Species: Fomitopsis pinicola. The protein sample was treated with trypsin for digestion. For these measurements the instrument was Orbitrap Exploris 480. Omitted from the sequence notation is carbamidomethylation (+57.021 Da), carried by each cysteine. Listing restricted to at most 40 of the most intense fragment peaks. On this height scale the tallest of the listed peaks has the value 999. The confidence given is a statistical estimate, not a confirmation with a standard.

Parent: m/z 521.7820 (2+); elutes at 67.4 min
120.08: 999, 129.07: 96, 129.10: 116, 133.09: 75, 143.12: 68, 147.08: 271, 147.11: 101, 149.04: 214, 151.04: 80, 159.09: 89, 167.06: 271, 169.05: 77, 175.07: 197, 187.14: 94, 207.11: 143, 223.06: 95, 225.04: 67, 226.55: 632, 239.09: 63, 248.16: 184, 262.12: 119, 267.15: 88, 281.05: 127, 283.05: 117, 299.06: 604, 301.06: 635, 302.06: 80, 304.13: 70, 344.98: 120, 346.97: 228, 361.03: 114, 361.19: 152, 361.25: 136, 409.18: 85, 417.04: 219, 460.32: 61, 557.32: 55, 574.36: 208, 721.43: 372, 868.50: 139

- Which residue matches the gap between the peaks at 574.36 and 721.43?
  Peak-to-peak difference 147.07; matches phenylalanine (F), residue mass 147.07.

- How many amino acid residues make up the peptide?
  A total of 9 residues.

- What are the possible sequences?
  SSFFNVLTK
Confidence: high, 99%
Competing matches: none found

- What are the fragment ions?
  Imm-F (120.08), y1-H2O (129.10), a2 (147.08), y1 (147.11), b2 (175.07), y2 (248.16), b3-H2O (304.13), int FNV (361.19), y3 (361.25), y4 (460.32), y5 (574.36), y6 (721.43), y7 (868.50)